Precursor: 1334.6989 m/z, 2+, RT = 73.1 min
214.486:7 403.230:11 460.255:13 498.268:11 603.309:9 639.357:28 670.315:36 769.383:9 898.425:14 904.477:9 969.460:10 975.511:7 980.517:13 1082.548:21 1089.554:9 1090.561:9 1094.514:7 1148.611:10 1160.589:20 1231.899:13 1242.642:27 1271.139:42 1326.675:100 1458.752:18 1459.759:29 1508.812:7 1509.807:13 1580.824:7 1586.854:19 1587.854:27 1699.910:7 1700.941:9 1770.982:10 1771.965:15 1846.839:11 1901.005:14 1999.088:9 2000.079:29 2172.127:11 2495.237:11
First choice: KGGPSAGDVEAIKNAIANASTLAEVER [99%]
PTMs: none; Theoretical neutral mass: 2667.3828 Da; Precursor error: +0.2 ppm; Bond coverage: 13 of 26; Taxon: Mus musculus; Observed mass: 2667.383 Da
Peak annotations:
403.230 → y3
498.268 → b6
603.309 → y5
670.315 → b8
769.383 → b9
898.425 → b10
904.477 → y8
969.460 → b11
975.511 → y9
1082.548 → b12
1089.554 → y10
1090.561 → y10 iso1
1160.589 → y11
1458.752 → y14
1459.759 → y14 iso1
1508.812 → b16
1509.807 → b16 iso1
1586.854 → y15
1587.854 → y15 iso1
1770.982 → y17
1999.088 → y19

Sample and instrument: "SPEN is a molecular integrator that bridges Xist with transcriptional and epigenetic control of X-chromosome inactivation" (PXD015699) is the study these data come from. The origin of the sample is Mus musculus. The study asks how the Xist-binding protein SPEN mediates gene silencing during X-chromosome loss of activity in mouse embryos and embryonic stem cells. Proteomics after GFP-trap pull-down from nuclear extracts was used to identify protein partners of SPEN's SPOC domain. Sample conditions: material: nuclear extract; extract: GFP-trap immunoprecipitate. The protease here was trypsin. Fragment spectra were generated by HCD and measured on Q Exactive HF-X.